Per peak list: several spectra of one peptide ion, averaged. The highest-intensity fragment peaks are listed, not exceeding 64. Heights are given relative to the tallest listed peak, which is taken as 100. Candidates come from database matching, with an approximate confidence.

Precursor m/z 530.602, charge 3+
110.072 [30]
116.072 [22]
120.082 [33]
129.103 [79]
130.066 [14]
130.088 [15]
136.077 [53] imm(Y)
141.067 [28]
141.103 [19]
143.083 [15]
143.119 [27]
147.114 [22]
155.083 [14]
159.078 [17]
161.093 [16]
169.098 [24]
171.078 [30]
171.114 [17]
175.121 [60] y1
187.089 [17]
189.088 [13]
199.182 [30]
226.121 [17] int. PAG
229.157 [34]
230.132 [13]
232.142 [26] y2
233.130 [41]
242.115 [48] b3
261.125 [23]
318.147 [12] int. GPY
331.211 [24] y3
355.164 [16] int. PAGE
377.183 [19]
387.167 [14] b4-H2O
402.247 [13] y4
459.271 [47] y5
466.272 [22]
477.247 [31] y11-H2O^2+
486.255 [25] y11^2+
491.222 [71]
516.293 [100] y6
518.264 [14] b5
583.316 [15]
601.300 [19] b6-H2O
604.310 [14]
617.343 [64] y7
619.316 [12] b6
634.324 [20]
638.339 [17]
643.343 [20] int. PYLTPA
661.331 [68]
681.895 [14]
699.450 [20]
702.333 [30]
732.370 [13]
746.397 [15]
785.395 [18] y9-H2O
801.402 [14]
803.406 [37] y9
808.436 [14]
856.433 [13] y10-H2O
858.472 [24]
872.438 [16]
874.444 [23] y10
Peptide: SGPYLTPAGETGGAVGR 0.99
Modifications: none; Formula: C68H108N20O24

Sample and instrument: The origin of the sample is Escherichia coli. Fragmentation by HCD.